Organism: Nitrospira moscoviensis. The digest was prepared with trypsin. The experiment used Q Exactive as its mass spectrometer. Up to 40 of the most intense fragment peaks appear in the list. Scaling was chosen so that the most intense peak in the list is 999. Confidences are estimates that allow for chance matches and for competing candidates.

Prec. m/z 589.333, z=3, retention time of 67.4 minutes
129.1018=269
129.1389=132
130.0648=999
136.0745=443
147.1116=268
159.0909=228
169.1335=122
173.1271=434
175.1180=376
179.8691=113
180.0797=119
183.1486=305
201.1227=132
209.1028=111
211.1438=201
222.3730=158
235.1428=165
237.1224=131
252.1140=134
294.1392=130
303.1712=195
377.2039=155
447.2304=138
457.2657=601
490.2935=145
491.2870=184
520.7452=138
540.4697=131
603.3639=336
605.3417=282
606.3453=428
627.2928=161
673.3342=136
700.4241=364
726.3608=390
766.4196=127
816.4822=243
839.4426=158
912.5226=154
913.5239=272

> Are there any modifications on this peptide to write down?
No, nothing to report.

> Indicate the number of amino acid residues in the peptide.
16 residues in total.

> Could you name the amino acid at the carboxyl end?
Residue: lysine (K).

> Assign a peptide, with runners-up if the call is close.
1) SLSMHAVLVQPLLTEK: 0.99

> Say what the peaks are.
129.1018 [y1-H2O] | 147.1116 [y1] | 173.1271 [a2] | 201.1227 [b2] | 377.2039 [y3] | 457.2657 [LLTE internal] | 490.2935 [y4] | 603.3639 [y5] | 627.2928 [b6] | 700.4241 [y6] | 726.3608 [b7] | 839.4426 [b8]

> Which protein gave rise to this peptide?
Large ribosomal subunit protein uL23 (rplW, A0A0K2G9I7), residues 2 to 17.